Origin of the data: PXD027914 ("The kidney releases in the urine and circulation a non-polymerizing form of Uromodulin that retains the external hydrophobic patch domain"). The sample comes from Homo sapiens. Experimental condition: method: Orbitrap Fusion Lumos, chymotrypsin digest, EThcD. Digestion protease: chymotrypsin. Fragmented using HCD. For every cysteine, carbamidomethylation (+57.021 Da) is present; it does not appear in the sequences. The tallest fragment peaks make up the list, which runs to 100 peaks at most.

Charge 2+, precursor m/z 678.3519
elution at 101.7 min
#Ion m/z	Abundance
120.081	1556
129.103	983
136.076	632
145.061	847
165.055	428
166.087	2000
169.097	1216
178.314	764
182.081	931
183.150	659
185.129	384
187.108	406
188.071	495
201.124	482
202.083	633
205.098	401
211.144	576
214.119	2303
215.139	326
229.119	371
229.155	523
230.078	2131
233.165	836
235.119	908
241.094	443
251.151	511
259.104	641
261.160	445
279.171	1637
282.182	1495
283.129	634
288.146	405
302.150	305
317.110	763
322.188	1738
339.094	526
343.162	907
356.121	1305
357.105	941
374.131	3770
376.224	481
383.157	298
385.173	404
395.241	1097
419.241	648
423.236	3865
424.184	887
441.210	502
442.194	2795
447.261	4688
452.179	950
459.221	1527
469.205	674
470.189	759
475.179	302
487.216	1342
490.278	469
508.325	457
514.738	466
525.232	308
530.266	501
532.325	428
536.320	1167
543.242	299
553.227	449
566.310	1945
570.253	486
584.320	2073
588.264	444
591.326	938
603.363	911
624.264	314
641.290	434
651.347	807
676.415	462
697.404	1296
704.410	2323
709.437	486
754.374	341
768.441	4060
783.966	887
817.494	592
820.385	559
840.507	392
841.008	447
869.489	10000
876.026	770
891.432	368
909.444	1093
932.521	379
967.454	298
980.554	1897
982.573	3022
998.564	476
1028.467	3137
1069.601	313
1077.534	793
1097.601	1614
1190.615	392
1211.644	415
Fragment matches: {"y1": 166.09, "y2": 279.17, "y4": 447.26, "y5": 584.32, "y6": 697.40, "y7": 768.44, "y8": 869.49, "y9": 982.57, "y10": 1097.60, "y11": 1211.64, "b2": 145.06, "b3": 259.10, "b4": 374.13, "b5": 487.22, "b6": 588.26, "b9": 909.44, "b11": 1077.53, "b12": 1190.62, "y2-H2O": 261.16, "b3-H2O": 241.09, "b4-H2O": 356.12, "b4-NH3": 357.11, "b5-H2O": 469.21, "b5-NH3": 470.19, "b6-H2O": 570.25, "b7-H2O": 641.29, "b8-H2O": 754.37, "b9-H2O": 891.43, "b11-H2O^2+": 530.27, "a5": 459.22, "internal PA": 169.10, "internal AL": 185.13, "internal N[+0.9840]L-CO": 201.12, "internal SN": 202.08, "internal LT": 215.14, "internal N[+0.9840]L": 229.12, "internal NN[+0.9840]": 230.08, "internal HP": 235.12, "internal LH": 251.15, "internal PAL": 282.18, "internal SNN[+0.9840]": 317.11, "internal ALH": 322.19, "internal NN[+0.9840]L": 343.16, "internal ALHP": 419.24, "internal TALH": 423.24, "F immonium": 120.08}
Match: GSNN[+0.9840]LTALHPALF (confident)
PTMs: deamidation on N4; Molecular formula: C61H94N16O19; Protein: Carboxypeptidase N subunit 2 (CPN2, P22792); Location: 345-357; Taxon: Homo sapiens; Measured neutral mass: 1354.689 Da; Order not shown by the fragments: G1-S2, P10-A11